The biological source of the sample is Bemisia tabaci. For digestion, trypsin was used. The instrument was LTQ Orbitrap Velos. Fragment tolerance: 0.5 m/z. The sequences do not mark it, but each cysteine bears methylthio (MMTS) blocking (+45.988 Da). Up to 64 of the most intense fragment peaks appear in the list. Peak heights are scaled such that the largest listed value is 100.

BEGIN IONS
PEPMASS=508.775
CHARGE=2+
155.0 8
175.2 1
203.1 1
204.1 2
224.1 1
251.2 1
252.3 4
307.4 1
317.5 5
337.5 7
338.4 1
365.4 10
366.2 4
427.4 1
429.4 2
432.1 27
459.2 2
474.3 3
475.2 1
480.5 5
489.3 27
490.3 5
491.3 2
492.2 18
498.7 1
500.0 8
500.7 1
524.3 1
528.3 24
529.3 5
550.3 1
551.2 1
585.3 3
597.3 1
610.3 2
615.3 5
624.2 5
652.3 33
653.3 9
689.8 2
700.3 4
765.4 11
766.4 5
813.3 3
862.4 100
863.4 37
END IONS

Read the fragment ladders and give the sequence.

Precursor m/z 508.775 at 2+ works out to 1015.535 Da neutral mass.

The y-ion series, read from the C-terminus, with a start of 19.018 (water plus a proton):
y 432.1: +413.1 = a stretch that the mass alone does not identify
y 489.3: +57.2 = G
y 652.3: +163.0 = Y
y 765.4: +113.1 = L/I
y 862.4: +97.0 = P
Final y -> MH+: 154.1 = a gap that fits G + P (order open)

b fragments, read from the N-terminus, starting with one proton (1.007):
b2 155.0: +154.0 = a gap that fits G + P (order open)
b3 252.3: +97.3 = P
b4 365.4: +113.1 = L/I
b5 528.3: +162.9 = Y
b6 585.3: +57.0 = G
b7 700.3: +115.0 = D
b8 813.3: +113.0 = L/I
From the last b ion to the whole peptide (MH+, less water): 185.2 = a gap that fits A + N, or G + K/Q (order open)

Partial sequence: [gap 154.0]PLYGDL[gap 185.2]. L is written for L/I.

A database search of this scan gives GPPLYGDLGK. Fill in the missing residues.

- GP: calculated 154.074, observed 154.0
- GK: calculated 185.116, observed 185.2
Total: 1015.534 Da calculated, 1015.535 Da from the precursor.

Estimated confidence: high
Assignments: 155.0 b2, 252.3 b3, 365.4 b4, 432.1 y4, 480.5 y9 2+, 489.3 y5, 490.3 y5 iso1, 500.0 p-H2O 2+, 528.3 b5, 529.3 b5 iso1, 585.3 b6, 652.3 y6, 653.3 y6 iso1, 700.3 b7, 765.4 y7, 766.4 y7 iso1, 813.3 b8, 862.4 y8, 863.4 y8 iso1